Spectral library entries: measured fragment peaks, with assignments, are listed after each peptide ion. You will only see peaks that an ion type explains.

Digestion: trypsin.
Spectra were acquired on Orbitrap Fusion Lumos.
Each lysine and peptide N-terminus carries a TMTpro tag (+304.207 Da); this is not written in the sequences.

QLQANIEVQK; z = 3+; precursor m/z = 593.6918
228.133	9	internal NI
281.680	13	y_2-NH3^2
305.214	25	tag ion
433.273	64	b_1
451.320	100	y_1
546.356	54	b_2
562.353	21	y_2-NH3
579.378	61	y_2
674.415	55	b_3
678.446	38	y_3
717.455	5	a_4
745.457	29	b_4
807.485	16	y_4
831.505	5	a_5
859.494	74	b_5
972.581	8	b_6
1101.624	9	b_7
Estimated probability: 99%

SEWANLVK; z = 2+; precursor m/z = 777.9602
305.215	21	tag ion
364.255	4	a_1
372.168	3	internal WAN
392.247	22	b_1
451.320	100	y_1
493.293	7	a_2
521.289	51	b_2
550.389	47	y_2
663.473	25	y_3
679.372	16	a_3
707.367	38	b_3
768.957	17	prec-H2O^2
769.450	19	prec-NH3^2
848.554	26	y_5
864.454	7	a_5
892.448	68	b_5
977.534	11	a_6
987.525	4	b_6-H2O
1005.532	78	b_6
1034.632	18	y_6
1076.608	6	a_7
1104.600	60	b_7
1163.669	11	y_7
Estimated probability: 99%

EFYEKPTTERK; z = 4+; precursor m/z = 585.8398
304.214	24	y_2^2
305.214	65	tag ion
406.261	6	a_1
434.257	53	b_1
451.320	38	y_1
489.976	43	y_7^3
518.310	31	y_6^2
581.326	54	b_2
590.396	19	y_2-NH3
607.419	10	y_2
636.366	31	y_10^3
653.370	100	b_5^2
873.426	38	b_4
954.043	15	y_10^2
1035.613	67	y_6
Estimated probability: 99%

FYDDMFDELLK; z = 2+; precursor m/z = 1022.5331
305.214	16	tag ion
424.287	19	a_1
451.318	100	y_1
452.280	43	b_1
564.402	53	y_2
615.345	31	b_2
677.487	37	y_3
730.371	51	b_3
806.529	39	y_4
845.397	100	b_4
921.552	20	y_5
976.437	46	b_5
1013.525	24	prec-H2O^2
1095.515	10	a_6
1123.509	26	b_6
1199.660	34	y_7
1238.535	55	b_7
1314.685	22	y_8
1367.570	54	b_8
1429.717	13	y_9
1462.654	11	b_9-H2O
1480.656	39	b_9
1592.768	13	y_10
1593.755	35	b_10
Estimated probability: 99%

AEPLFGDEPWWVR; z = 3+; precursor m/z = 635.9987
120.080	40	imm. F
159.091	4	imm. W
175.119	8	y_1
211.143	2	internal PL
245.077	3	internal DE
256.144	3	internal PW-CO
274.187	9	y_2
284.139	7	internal PW
286.155	2	internal WV
305.214	2	tag ion
320.123	11	internal FGD
348.257	4	a_1
372.202	8	y_5^2
376.251	19	b_1
443.240	4	y_3-NH3
460.265	11	y_3
470.216	5	internal PWW
477.300	5	a_2
487.285	2	b_2-H2O
505.293	100	b_2
602.345	22	b_3
646.345	12	y_4
687.434	18	a_4
697.420	3	b_4-H2O
715.429	54	b_4
726.369	3	y_5-NH3
743.396	58	y_5
854.427	8	y_6-H2O
872.437	24	y_6
987.467	12	y_7
1026.485	2	y_8-H2O
1034.546	4	b_7
1044.486	30	y_8
1191.553	24	y_9
Estimated probability: 99%

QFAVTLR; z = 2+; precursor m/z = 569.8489
175.119	100	y_1
271.176	16	y_2-NH3
305.214	28	tag ion
372.224	12	y_3-NH3
389.249	8	y_3
405.279	10	a_1
433.272	35	b_1
552.347	15	a_2
559.356	8	y_5
580.340	97	b_2
623.384	9	a_3
651.376	63	b_3
706.423	29	y_6
722.453	6	a_4
750.445	43	b_4
833.487	23	b_5-H2O
851.497	27	b_5
Estimated probability: 98%